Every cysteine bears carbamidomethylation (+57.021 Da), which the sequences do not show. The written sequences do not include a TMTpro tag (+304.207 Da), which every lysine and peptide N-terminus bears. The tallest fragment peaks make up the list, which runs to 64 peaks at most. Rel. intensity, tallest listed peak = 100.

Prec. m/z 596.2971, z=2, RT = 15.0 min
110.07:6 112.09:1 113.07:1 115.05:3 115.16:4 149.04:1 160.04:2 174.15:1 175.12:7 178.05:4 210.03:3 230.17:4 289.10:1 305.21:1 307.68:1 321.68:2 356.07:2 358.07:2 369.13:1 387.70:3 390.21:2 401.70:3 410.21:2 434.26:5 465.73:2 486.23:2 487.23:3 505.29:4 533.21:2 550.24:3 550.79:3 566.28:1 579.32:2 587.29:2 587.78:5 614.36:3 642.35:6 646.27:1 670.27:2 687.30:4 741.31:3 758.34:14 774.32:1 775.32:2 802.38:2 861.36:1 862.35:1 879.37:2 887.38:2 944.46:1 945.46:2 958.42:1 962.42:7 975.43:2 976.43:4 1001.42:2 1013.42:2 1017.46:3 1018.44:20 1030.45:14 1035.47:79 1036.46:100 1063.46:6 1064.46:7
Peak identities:
- 110.07: Imm-H
- 112.09: Imm-R-NH3
- 175.12: y1
- 305.21: tag ion
- 390.21: y3
- 401.70: b4++
- 434.26: b1
- 465.73: b5++
- 505.29: b2
- 533.21: y4-NH3
- 550.24: y4
- 587.29: parent-H2O++
- 587.78: parent-NH3++
- 614.36: a3
- 642.35: b3
- 670.27: y5-NH3
- 687.30: y5
- 741.31: y6-NH3
- 758.34: y6
- 802.38: b4
Hits: {"EAHCQSR": 0.99}
Mods: only the fixed ones
Chemical formula: C41[13C]7H79N15[15N]2O16S
Calculated monoisotopic mass: 1190.5787 Da
Precursor error: +0.8 ppm
Source protein: Voltage-dependent calcium channel gamma-8 subunit (Cacng8, Q8VHW2)
Taxon: Mus musculus
Precursor neutral mass: 1190.580 Da

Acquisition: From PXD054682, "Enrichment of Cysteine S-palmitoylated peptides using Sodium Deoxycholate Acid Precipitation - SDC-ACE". Organisms in this study: Acyrthosiphon pisum and Mus musculus. Conditions of this sample: material: tissue membrane protein fraction (pooled TMT mix of six tissues); tmt channels: kidney, heart, brain, liver, brown adipose tissue, white adipose tissue (2 replicates each), tissue mixture; extract: SDC-ACE enriched de-palmitoylated peptides; method: TMTpro labelling, high pH RP fractionation, Orbitrap Exploris 480, HCD; fraction: high pH fraction 04. Proteins were digested with trypsin. Fragmentation = HCD.